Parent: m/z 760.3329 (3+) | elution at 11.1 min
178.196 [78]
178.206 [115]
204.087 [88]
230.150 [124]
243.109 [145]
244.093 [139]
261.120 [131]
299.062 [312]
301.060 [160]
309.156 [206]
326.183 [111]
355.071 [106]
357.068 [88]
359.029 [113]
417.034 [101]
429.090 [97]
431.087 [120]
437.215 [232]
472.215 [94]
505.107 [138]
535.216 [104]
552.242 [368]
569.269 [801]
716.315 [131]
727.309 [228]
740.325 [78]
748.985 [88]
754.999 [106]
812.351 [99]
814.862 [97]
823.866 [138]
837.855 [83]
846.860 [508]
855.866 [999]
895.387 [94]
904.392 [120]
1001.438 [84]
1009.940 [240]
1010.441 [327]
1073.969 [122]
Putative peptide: TKEDDAVSRGSGEM(+15.99)SGSPPNQN
ID confidence: fairly confident
Share of listed intensity explained: 64%
Backbone bonds with an ion: 7 of 21
Stretches of unproven order: T1-K2, E3-M14, S15-G16, P19-N20
Annotation: 230.150 = b2; 243.109 = y2-H2O; 244.093 = y2-NH3; 261.120 = y2; 309.156 = int. PPN; 437.215 = int. PPNQ; 472.215 = y4; 552.242 = y5-NH3; 569.269 = y5; 740.325 = b14++; 812.351 = b16++; 846.860 = b17-H2O++; 855.866 = b17++; 895.387 = b18-H2O++; 904.392 = b18++; 1009.940 = b20++; 1010.441 = b20++ isotope; 1073.969 = b21++

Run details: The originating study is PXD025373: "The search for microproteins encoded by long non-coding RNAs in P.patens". Organism of origin: Physcomitrium patens. Sample conditions: material: gametophore; extract: endogenous peptides. Note that the peptides were measured with no protease digestion. How were the spectra acquired? On Q Exactive HF, using HCD.